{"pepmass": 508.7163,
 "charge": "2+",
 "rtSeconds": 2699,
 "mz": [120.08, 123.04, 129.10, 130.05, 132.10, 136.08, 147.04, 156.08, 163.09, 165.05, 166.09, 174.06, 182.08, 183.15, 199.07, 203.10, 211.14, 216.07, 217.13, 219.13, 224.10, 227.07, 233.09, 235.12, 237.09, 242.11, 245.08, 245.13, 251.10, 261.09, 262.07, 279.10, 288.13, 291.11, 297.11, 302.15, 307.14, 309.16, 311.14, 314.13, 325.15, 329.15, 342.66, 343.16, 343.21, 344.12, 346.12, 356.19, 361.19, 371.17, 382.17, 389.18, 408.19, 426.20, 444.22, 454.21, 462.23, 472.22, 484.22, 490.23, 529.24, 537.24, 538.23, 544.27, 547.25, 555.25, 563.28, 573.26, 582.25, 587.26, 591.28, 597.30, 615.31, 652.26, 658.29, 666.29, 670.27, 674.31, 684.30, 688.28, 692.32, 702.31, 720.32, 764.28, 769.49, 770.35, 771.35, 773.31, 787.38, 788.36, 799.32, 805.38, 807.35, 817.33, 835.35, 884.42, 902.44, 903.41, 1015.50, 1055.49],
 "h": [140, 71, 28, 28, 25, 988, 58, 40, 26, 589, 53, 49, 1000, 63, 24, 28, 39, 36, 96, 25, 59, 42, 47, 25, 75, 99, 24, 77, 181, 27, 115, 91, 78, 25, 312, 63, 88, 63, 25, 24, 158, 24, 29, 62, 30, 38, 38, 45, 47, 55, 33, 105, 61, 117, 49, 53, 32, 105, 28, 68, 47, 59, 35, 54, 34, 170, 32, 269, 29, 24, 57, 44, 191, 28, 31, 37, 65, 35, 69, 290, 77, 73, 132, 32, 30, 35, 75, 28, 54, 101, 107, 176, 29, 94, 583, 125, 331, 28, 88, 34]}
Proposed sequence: FPGSTTEDY - 80%; else PFGSTTEDY - 15%
Two adjacent residues could be the other way round.
Fragment ions (best match):
182.08: y1
136.08: immonium Y
835.35: b8
297.11: y2
573.26: b6-H2O
720.32: b7
472.22: b5-H2O
389.18: b4
242.11: int PGS
217.13: a2
817.33: b8-H2O
279.10: y2-H2O
692.32: a7
245.13: b2
702.31: b7-H2O
490.23: b5
302.15: b3
343.16: int PGST
224.10: int PGS-H2O
591.28: b6
371.17: b4-H2O
361.19: a4
227.07: int ED-H2O
346.12: int TED
462.23: a5
563.28: a6
807.35: a8
203.10: int TT
245.08: int ED

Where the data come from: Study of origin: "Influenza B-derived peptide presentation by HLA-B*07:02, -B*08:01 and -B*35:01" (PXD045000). Sample from Homo sapiens. Recorded for this sample: strain: C1R.B*35:01; material: B-lymphoblastoid cells; genotype: transfected with HLA-B*35:01; treatment: uninfected; extract: HLA class I peptides immunopurified with W6/32 antibody; fraction: pool 2. The analysis was done without digesting the sample with a protease. Note that the instrument was Q Exactive.